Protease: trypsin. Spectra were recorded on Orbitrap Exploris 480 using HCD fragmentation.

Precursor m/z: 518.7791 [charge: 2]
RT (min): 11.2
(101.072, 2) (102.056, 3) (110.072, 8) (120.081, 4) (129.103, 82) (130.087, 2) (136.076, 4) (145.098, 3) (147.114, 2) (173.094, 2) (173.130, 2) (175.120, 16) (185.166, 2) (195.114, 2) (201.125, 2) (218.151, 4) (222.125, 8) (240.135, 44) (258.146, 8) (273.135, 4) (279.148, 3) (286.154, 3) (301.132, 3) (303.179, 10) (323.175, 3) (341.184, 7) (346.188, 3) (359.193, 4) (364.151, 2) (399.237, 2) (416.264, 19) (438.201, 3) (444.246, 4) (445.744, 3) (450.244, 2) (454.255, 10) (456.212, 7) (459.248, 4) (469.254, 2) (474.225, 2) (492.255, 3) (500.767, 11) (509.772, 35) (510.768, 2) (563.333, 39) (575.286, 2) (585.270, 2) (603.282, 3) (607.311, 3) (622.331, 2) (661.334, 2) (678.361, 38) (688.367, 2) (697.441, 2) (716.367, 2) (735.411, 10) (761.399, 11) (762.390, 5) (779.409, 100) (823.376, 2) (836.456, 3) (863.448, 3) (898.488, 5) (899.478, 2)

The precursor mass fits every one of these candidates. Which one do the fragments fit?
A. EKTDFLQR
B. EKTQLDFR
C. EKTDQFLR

Candidate A: EKTDFLQR.

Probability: 99%
Peak labels:
ion	m/z
immonium Q	101.072
a1	102.056
immonium F	120.081
y1	175.120
b2-H2O	240.135
b2	258.146
y2-NH3	286.154
y2	303.179
b3-H2O	341.184
b3	359.193
internal TDF	364.151
y3-NH3	399.237
y3	416.264
y7-NH3++	445.744
y7++	454.255
b4-H2O	456.212
b4	474.225
precursor-H2O++	509.772
y4	563.333
b5-H2O	603.282
y5-NH3	661.334
y5	678.361
b6-H2O	716.367
y6-H2O	761.399
y6-NH3	762.390
y6	779.409